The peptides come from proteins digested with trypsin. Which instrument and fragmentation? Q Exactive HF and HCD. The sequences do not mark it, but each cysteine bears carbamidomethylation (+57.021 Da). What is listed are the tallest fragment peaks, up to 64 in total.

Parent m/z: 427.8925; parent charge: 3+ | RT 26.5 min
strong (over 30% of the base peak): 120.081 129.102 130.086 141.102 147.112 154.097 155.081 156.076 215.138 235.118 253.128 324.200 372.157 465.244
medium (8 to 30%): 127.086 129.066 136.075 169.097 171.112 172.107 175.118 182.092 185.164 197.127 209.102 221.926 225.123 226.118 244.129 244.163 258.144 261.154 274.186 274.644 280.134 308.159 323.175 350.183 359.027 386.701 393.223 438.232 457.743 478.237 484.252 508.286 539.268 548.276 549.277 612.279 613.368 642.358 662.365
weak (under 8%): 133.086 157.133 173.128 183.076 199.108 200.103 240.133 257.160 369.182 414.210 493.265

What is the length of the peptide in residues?
It has 13 residues.

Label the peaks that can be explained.
ion	m/z
y1	156.076
y2	253.128
y5	508.286
y6++	323.175
y9++	457.743
y10++	493.265
b2	200.103
b5	465.244
y2-H2O	235.118
y10-H2O++	484.252
b2-H2O	182.092
b2-NH3	183.076
b4-H2O	350.183
b6-H2O	548.276
b9-H2O++	414.210
a2	172.107
int. APA	240.133
int. HAAL	393.223
int. PAPTA	438.232
int. PTAHA	478.237
int. PTAHAA	549.277

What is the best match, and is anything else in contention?
QAPAPTAHAALPH
Confidence: secure
Close rivals: none in contention

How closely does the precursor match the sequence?
The expected m/z is 427.8948, making the error -5.4 ppm.